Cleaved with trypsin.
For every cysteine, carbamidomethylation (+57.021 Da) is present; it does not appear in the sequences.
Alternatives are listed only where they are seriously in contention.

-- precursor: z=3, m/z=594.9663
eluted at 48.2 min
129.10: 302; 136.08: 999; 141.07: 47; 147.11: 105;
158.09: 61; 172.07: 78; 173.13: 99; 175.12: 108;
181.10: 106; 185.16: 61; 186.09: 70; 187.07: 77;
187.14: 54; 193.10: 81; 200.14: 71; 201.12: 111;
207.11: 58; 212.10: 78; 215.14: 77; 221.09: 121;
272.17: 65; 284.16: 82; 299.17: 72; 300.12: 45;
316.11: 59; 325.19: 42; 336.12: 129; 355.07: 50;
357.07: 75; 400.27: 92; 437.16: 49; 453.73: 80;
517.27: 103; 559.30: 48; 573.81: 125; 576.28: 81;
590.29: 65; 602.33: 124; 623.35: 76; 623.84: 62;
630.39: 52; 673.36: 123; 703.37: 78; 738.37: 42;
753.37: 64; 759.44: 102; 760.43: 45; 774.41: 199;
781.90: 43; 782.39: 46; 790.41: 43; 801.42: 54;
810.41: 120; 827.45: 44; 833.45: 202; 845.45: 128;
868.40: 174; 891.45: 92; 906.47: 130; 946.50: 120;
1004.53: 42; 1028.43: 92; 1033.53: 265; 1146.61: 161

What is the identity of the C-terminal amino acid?
That is arginine (R).

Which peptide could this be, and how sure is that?
YGDTTVLSTATASDKPR
How sure: almost certain, 99%

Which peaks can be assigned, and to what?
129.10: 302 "unknown"; 136.08: 999 "Y immonium"; 141.07: 47 "unknown"; 147.11: 105 "unknown";
158.09: 61 "y1-NH3"; 172.07: 78 "unknown"; 173.13: 99 "internal-TV-CO"; 175.12: 108 "y1";
181.10: 106 "unknown"; 185.16: 61 "unknown"; 186.09: 70 "unknown"; 187.07: 77 "unknown";
187.14: 54 "unknown"; 193.10: 81 "a2"; 200.14: 71 "unknown"; 201.12: 111 "internal-TV";
207.11: 58 "unknown"; 212.10: 78 "unknown"; 215.14: 77 "unknown"; 221.09: 121 "b2";
272.17: 65 "y2"; 284.16: 82 "unknown"; 299.17: 72 "unknown"; 300.12: 45 "unknown";
316.11: 59 "unknown"; 325.19: 42 "unknown"; 336.12: 129 "b3"; 355.07: 50 "unknown";
357.07: 75 "unknown"; 400.27: 92 "y3"; 437.16: 49 "b4"; 453.73: 80 "unknown";
517.27: 103 "y10(2+)"; 559.30: 48 "unknown"; 573.81: 125 "y11(2+)"; 576.28: 81 "unknown";
590.29: 65 "unknown"; 602.33: 124 "y5"; 623.35: 76 "y12(2+)"; 623.84: 62 "unknown";
630.39: 52 "unknown"; 673.36: 123 "y6"; 703.37: 78 "unknown"; 738.37: 42 "unknown";
753.37: 64 "unknown"; 759.44: 102 "unknown"; 760.43: 45 "unknown"; 774.41: 199 "y7";
781.90: 43 "y15(2+)"; 782.39: 46 "unknown"; 790.41: 43 "unknown"; 801.42: 54 "y16-H2O(2+)";
810.41: 120 "y16(2+)"; 827.45: 44 "unknown"; 833.45: 202 "unknown"; 845.45: 128 "y8";
868.40: 174 "unknown"; 891.45: 92 "unknown"; 906.47: 130 "unknown"; 946.50: 120 "y9";
1004.53: 42 "unknown"; 1028.43: 92 "unknown"; 1033.53: 265 "y10"; 1146.61: 161 "y11"